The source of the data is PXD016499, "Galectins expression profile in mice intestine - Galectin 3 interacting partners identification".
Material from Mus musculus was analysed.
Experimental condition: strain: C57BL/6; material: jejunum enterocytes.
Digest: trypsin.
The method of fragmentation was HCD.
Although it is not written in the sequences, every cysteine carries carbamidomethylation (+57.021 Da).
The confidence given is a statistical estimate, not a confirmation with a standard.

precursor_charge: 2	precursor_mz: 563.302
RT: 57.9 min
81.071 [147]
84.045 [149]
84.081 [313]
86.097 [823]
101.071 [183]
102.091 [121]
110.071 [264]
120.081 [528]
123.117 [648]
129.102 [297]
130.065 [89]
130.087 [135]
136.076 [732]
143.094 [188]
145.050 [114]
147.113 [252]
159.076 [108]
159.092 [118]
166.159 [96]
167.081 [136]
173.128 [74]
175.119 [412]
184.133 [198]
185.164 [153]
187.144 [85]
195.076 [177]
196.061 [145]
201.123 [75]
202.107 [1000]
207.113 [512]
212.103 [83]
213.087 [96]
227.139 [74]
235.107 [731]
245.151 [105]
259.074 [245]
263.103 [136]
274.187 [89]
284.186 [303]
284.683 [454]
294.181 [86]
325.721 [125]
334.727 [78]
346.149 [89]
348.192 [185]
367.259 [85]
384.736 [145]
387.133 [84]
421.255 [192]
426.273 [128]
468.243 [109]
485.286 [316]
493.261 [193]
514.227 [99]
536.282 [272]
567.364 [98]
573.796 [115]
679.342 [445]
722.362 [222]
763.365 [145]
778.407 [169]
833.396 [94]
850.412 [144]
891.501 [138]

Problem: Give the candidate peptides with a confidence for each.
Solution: YALVWGTSTK
Match confidence: 99%
Lower-ranked matches: n/a

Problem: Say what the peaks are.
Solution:
- 86.10: imm. L/I
- 136.08: imm. Y
- 235.11: b2
- 207.11: a2
- 679.34: y6
- 84.08: imm. K-NH3
- 129.10: y1-H2O
- 147.11: y1
- 493.26: y5
- 348.19: b3
- 778.41: y7
- 891.50: y8
- 130.09: y1-NH3
- 159.09: imm. W